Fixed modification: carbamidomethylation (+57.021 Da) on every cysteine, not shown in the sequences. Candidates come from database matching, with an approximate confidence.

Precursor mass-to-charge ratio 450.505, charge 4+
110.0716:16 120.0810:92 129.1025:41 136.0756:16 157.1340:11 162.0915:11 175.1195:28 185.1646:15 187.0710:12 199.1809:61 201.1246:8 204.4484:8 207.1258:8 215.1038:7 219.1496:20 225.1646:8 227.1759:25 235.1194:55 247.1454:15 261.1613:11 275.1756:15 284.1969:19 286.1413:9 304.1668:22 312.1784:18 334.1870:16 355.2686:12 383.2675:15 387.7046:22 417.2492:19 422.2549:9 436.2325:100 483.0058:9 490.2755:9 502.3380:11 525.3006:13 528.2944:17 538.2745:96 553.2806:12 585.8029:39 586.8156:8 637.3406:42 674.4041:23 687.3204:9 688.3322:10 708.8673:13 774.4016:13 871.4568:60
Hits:
1. IIGVFVDALPHVPEHR: 99%
Mods: none; Elemental formula: C84H131N23O21; Explained intensity: 77%; From protein: HEAT repeat-containing protein 1 (Heatr1, G3X9B1); Species: Mus musculus
Marked peaks:
436.2325 y7++
538.2745 y4
120.0810 imm. F
199.1809 a2
871.4568 y7
235.1194 internal PH
637.3406 y5
585.8029 y10++
175.1195 y1
227.1759 b2
387.7046 y6++
304.1668 internal GVF
219.1496 internal VF-CO
417.2492 internal IGVF
284.1969 b3
312.1784 y2
528.2944 y9++
334.1870 internal PHV
110.0716 imm. H
247.1454 internal VF
383.2675 b4
774.4016 y6
708.8673 y12++
355.2686 a4
187.0710 internal DA
286.1413 internal VDA
207.1258 internal PH-CO
215.1038 internal VD

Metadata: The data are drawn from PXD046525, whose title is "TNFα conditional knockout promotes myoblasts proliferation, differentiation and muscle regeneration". The specimen is from Mus musculus. Sample details: material: primary myoblasts; genotype: floxed control (Tnf flox); time: 2 days differentiation; extract: nuclear protein fraction. enzyme=trypsin. Acquired on Orbitrap Exploris 480 with HCD.